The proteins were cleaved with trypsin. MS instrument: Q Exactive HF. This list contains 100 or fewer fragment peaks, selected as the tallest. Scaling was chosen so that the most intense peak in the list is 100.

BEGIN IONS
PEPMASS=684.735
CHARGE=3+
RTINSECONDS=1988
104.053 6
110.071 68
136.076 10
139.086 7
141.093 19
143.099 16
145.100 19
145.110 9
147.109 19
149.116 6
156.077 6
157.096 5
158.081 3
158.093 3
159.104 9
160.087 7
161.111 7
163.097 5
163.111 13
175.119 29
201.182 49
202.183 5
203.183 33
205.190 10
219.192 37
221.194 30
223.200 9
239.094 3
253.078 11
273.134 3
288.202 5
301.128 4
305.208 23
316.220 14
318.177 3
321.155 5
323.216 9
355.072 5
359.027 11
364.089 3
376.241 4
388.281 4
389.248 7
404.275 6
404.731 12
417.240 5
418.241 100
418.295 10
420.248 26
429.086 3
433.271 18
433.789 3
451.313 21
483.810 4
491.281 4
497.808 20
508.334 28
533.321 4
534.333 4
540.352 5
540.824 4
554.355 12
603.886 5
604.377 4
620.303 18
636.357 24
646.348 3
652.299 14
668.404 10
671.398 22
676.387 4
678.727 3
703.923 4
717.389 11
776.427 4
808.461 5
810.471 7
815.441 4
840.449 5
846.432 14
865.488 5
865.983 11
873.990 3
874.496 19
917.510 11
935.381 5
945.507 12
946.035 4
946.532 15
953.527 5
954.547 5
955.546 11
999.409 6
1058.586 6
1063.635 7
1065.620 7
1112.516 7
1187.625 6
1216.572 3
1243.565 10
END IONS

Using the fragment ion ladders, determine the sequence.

Charge 3+ and m/z 684.735 put the neutral mass of the precursor at 2051.183 Da.

y-ion ladder, read starting at the C-terminus, from H2O plus a proton (19.018):
y1 175.119: +156.101 = R
y2 288.202: +113.083 = L/I
y3 389.248: +101.046 = T
y5 646.348: +257.100 = tentatively A + W, or C(+57.02) + P, or E + Q, order unknown
y6 717.389: +71.041 = A
y7 846.432: +129.043 = E
y8 945.507: +99.075 = V
y9 1058.586: +113.079 = L/I
y10 1187.625: +129.039 = E
Intact peptide (MH+) less the final y ion: 864.57 = tentatively K(+304.21) + Q, after taking off the terminal +304.21, order unknown

Putting the steps together: <gap 864.57>ELVEA<gap 257.100>TLR. This is not a full sequence. L = Leu or Ile.

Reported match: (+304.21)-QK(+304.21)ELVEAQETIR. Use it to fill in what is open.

(+304.21)-QK(+304.21) weighs 864.564, for the gap of 864.57.
QE weighs 257.101, for the gap of 257.100.
Its calculated mass is 2051.184 Da, and the precursor gives 2051.183.

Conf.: confident
Fragment assignments:
mz,ion
158.093,y1-NH3
175.119,y1
288.202,y2
389.248,y3
433.271,b1
497.808,b3++
554.355,b4++
603.886,b5++
646.348,y5
668.404,b6++
678.727,p-H2O+++
703.923,b7++
717.389,y6
810.471,y11++
846.432,y7
873.990,b10-H2O++
874.496,b10-NH3++
945.507,y8
1058.586,y9
1187.625,y10